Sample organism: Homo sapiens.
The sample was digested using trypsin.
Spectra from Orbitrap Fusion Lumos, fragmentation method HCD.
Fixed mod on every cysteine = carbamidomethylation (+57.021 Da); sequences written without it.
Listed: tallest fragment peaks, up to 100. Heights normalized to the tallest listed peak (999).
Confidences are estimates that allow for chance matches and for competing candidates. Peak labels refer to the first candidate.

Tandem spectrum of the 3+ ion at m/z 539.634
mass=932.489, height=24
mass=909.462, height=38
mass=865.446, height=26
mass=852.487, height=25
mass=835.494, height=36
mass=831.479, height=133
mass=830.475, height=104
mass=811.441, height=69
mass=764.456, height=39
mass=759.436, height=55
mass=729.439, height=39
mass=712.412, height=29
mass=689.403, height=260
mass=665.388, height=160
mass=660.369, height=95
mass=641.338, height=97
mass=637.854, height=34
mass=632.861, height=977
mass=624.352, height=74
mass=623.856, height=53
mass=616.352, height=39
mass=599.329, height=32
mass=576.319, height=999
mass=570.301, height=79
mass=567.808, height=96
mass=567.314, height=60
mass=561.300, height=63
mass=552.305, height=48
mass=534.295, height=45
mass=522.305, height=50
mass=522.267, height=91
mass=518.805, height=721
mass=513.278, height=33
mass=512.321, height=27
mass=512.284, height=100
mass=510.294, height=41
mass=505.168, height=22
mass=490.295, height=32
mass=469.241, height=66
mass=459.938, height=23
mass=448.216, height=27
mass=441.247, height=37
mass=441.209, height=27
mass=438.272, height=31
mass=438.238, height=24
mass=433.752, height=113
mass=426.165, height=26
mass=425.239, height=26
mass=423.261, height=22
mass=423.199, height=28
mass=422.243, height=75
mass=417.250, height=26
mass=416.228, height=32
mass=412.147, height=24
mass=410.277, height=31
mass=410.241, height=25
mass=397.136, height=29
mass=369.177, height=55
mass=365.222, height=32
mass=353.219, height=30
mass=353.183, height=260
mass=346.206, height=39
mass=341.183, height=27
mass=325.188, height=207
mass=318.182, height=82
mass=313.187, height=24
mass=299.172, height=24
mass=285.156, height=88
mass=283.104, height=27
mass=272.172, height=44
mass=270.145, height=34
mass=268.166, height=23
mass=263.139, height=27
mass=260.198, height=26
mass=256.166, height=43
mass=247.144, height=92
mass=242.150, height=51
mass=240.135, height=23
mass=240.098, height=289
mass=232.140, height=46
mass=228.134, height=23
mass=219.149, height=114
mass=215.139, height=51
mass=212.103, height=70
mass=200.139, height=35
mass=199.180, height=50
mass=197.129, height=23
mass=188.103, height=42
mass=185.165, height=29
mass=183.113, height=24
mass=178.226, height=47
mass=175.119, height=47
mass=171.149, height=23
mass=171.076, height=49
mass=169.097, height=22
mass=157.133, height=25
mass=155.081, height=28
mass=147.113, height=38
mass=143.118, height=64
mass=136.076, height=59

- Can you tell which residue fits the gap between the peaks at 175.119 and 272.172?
  The two peaks differ by 97.053; this matches proline (P), residue mass 97.053.

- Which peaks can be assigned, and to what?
  175.12 (y1+ +R), 272.17 (y2+ +P), 616.35 (y5+ +TSR), 729.44 (y6+ +L), 365.22 (y6++), 433.75 (y7++ +H), 490.30 (y8++ +L), 518.81 (y9++ +G), 576.32 (y10++ +D), 632.86 (y11++ +L), 422.24 (y11+++), 689.40 (y12++ +I), 459.94 (y12+++), 240.10 (b2+ +[Gln->pyro-Glu]-QQ), 353.18 (b3+ +I), 599.33 (y5-NH3+), 712.41 (y6-NH3+), 425.24 (y7-NH3++), 510.29 (y9-NH3++), 567.31 (y10-H2O++), 567.81 (y10-NH3++), 623.86 (y11-H2O++), 624.35 (y11-NH3++), 212.10 (a2+), 325.19 (a3+), 197.13 (internal LT-H2O), 215.14 (internal LT), 242.15 (internal QI), 423.20 (internal DGLH)

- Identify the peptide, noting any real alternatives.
  [Gln->pyro-Glu]-QQILDGLHLTSRPR - confident, 99%
Likely co-fragmented peptide: VFAVVITDGR (2+), giving 232.14 (y2+), 247.14 (b2+), 318.18 (b3+), 417.25 (b4+), 448.22 (y4+), 561.30 (y5+), 660.37 (y6+), 759.44 (y7+), 830.48 (y8+)